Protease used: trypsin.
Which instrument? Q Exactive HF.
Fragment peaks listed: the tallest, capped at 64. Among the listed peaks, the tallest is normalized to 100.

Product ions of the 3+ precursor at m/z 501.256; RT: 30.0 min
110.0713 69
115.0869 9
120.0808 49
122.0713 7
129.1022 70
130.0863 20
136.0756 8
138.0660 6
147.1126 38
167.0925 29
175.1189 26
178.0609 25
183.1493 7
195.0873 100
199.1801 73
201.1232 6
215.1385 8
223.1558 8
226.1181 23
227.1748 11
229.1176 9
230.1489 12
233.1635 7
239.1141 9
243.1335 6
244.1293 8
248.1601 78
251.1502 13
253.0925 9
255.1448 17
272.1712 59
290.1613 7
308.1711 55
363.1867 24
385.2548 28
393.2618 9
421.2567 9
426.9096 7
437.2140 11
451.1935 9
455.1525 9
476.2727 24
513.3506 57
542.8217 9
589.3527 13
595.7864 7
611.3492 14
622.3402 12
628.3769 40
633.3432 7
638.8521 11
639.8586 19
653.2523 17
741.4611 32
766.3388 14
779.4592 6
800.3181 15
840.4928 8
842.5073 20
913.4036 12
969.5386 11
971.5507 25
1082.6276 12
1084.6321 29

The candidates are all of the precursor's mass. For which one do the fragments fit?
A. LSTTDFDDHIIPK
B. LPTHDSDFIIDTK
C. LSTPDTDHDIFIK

Candidate B.

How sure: confident, 99%
Matched peaks: 110.0713: imm. H | 120.0808: imm. F | 129.1022: y1-H2O | 130.0863: y1-NH3 | 147.1126: y1 | 183.1493: a2 | 230.1489: y2-H2O | 248.1601: y2 | 363.1867: y3 | 451.1935: internal PTHD | 455.1525: internal HDSD | 476.2727: y4 | 589.3527: y5 | 595.7864: y10^2 | 653.2523: internal PTHDSD | 766.3388: b7 | 913.4036: b8